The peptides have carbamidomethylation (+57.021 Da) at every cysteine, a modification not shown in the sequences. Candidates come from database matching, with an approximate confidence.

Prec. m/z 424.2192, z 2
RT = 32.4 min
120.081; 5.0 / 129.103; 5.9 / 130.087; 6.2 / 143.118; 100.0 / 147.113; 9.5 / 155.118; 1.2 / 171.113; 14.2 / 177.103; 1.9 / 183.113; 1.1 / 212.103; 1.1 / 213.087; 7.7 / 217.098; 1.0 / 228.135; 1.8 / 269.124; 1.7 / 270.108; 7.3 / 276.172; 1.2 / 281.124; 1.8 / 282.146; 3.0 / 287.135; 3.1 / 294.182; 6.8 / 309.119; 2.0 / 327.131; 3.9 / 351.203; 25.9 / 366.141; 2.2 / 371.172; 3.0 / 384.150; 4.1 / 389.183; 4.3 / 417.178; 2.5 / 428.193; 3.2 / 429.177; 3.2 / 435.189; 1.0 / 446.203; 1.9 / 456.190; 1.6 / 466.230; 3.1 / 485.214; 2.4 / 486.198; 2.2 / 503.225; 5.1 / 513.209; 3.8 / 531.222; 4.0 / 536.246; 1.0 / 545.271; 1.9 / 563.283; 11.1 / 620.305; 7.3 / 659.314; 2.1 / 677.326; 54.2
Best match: GLGGPDGFK, probability 99%
Chemical formula: C38H58N10O12 | Intensity explained: 83% | Measured neutral mass: 846.424 Da | Residues whose order the peaks leave open: G1-L2
Peak assignments: [(143.118, "a2"), (677.326, "y7"), (351.203, "y3"), (171.113, "b2"), (563.283, "y5"), (147.113, "y1"), (213.087, "PD internal"), (270.108, "GPD internal"), (620.305, "y6"), (294.182, "y2"), (130.087, "y1-NH3"), (129.103, "y1-H2O"), (120.081, "immonium F"), (327.131, "GGPD internal"), (466.230, "y4"), (282.146, "y5++"), (417.178, "PDGF internal"), (659.314, "y7-H2O"), (545.271, "y5-H2O"), (228.135, "b3"), (276.172, "y2-H2O"), (212.103, "GGP internal"), (536.246, "b7-H2O")]

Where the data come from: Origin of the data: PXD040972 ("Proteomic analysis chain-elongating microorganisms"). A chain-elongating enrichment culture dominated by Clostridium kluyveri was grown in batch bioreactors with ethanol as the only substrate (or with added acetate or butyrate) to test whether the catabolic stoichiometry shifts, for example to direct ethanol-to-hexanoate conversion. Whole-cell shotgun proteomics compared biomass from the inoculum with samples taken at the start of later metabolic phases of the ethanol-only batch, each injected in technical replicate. Conditions of this sample: organism: Clostridium kluyveri-dominated enrichment culture; material: cell pellet; medium: mineral medium. Proteolysis was carried out with trypsin. Note that the data were acquired on Q Exactive with HCD fragmentation.